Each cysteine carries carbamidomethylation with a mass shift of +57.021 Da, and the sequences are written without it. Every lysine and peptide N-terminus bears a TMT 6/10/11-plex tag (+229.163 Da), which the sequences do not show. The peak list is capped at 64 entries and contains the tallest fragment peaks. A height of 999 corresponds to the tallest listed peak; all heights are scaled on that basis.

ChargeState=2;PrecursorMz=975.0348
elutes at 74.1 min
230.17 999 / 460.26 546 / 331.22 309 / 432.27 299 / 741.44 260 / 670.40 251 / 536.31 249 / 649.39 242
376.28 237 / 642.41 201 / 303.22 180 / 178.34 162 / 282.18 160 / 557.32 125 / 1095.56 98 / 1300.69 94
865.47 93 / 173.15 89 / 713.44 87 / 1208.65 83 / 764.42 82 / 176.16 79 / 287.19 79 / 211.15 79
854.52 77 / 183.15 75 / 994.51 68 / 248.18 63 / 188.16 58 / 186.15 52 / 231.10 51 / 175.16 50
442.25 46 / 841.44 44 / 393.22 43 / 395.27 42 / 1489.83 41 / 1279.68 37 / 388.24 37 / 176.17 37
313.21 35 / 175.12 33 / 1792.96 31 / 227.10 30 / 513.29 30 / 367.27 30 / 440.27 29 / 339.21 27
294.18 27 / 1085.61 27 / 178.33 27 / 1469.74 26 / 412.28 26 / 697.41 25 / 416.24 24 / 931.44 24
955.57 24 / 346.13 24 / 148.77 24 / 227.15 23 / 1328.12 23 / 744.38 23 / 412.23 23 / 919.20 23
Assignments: 376.28: y1; 536.31: y2; 649.39: y3; 764.42: y4; 865.47: y5; 994.51: y6; 1095.56: y7; 1208.65: y8; 1279.68: y9; 1489.83: y11; 331.22: b1; 460.26: b2; 557.32: b3; 670.40: b4; 741.44: b5; 854.52: b6; 955.57: b7; 1300.69: b10; 442.25: b2-H2O; 303.22: a1; 432.27: a2; 642.41: a4; 713.44: a5; 183.15: internal PL-CO; 211.15: internal PL; 227.10: internal EP; 231.10: internal TE; 282.18: internal PLA; 346.13: internal ETD; 395.27: internal PLAL; 230.17: whole tag
Assignment: TEPLALTETDICK (prob. 99%)
Modified residues: only the fixed ones
Elemental formula: C79[13C]8H147N17[15N]2O28S
Calculated monoisotopic mass: 1948.0593 Da
Source protein: Collagen alpha-3(VI) chain (COL6A3, P12111)
Protein's organism: Homo sapiens
Cleavage: one end was not made by the enzyme

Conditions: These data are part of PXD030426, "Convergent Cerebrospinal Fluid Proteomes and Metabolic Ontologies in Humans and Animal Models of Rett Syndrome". Species in the dataset: Homo sapiens and Rattus norvegicus. The study compares proteomes of wild type and Mecp2 knockout rat cortex, hippocampus and cerebrospinal fluid at postnatal day 25, cerebrospinal fluid of Rett syndrome patients before and after recombinant IGF-1 treatment, and LUHMES neurons carrying Mecp2 knockout or disease-associated point mutations. Tissue and cell samples were TMT-labelled; cerebrospinal fluid was measured label-free. Only two TMT pooled runs are deposited here. The digestion used trypsin. The instrument in this experiment was Orbitrap Fusion Lumos; ions were fragmented by HCD.